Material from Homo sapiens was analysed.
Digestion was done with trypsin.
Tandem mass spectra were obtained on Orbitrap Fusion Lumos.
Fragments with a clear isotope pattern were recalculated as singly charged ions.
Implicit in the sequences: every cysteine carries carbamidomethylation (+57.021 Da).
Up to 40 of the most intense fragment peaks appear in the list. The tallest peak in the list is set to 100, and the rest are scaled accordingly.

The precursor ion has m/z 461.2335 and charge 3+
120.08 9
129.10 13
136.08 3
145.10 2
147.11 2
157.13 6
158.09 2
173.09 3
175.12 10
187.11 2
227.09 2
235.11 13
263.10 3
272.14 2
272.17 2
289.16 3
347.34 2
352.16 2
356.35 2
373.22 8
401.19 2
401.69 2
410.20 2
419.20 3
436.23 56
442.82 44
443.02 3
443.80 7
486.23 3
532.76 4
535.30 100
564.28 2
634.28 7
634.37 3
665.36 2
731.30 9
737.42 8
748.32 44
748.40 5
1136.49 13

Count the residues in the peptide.
Peptide length = 11 residues.

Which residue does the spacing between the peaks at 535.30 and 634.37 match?
The gap is 99.07, which matches valine (V), residue mass 99.07.

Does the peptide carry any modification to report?
No, nothing to report.

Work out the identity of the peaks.
175.12 is y_1 +R | 289.16 is y_2 +N | 436.23 is y_3 +F | 535.30 is y_4 +V | 634.37 is y_5 +V | 263.10 is b_2 +DF | 634.28 is b_5 +KEN | 748.32 is b_6 +N | 158.09 is y_1-NH3 | 272.14 is y_2-NH3 | 419.20 is y_3-NH3 | 731.30 is b_6-NH3 | 235.11 is a_2 | 486.23 is internal KENN | 120.08 is immonium F

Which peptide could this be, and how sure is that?
DFKENNVVFNR [secure, 99%]